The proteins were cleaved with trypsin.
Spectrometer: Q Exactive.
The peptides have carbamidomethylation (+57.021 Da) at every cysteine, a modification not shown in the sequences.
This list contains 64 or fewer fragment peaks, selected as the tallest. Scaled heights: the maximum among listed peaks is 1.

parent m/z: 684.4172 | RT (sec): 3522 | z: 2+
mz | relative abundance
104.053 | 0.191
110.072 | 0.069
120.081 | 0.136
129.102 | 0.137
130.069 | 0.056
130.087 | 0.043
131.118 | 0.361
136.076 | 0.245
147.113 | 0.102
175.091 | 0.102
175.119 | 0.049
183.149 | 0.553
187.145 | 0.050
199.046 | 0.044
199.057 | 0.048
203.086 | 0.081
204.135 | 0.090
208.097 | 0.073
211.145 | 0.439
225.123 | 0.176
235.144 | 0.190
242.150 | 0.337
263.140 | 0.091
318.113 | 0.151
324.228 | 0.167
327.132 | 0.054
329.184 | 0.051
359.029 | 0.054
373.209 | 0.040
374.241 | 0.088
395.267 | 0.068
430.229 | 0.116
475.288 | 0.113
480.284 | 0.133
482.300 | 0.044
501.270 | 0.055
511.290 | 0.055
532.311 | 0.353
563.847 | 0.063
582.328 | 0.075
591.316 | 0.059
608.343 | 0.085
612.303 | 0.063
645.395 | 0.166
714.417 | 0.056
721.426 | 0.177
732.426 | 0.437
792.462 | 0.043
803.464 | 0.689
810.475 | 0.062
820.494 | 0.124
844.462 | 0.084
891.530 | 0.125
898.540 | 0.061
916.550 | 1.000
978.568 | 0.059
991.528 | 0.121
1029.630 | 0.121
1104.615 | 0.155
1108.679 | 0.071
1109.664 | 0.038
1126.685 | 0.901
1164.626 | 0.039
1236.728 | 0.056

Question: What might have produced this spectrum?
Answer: LQPIIASLGTGIGK (99%)

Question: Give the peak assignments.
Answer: [(147.113, "y1 +K"), (204.135, "y2 +G"), (374.241, "y4 +GI"), (475.288, "y5 +T"), (532.311, "y6 +G"), (645.395, "y7 +L"), (732.426, "y8 +S"), (803.464, "y9 +A"), (916.550, "y10 +I"), (1029.630, "y11 +I"), (1126.685, "y12 +P"), (563.847, "y12^2"), (242.150, "b2 +LQ"), (129.102, "y1-H2O"), (130.087, "y1-NH3"), (714.417, "y8-H2O"), (898.540, "y10-H2O"), (1108.679, "y12-H2O"), (1109.664, "y12-NH3"), (1236.728, "y13-H2O"), (225.123, "b2-NH3"), (183.149, "internal-PI-CO"), (211.145, "internal-PI"), (324.228, "internal-PII"), (329.184, "internal-ASLG"), (395.267, "internal-PIIA"), (482.300, "internal-PIIAS")]
Probable co-eluting peptide: MADASAVIQGYIK [z=2] - b2 203.086, b3 318.113, y4 480.284, y5 608.343, y6 721.426, y7 820.494, y8 891.530, y9 978.568, y11 1164.626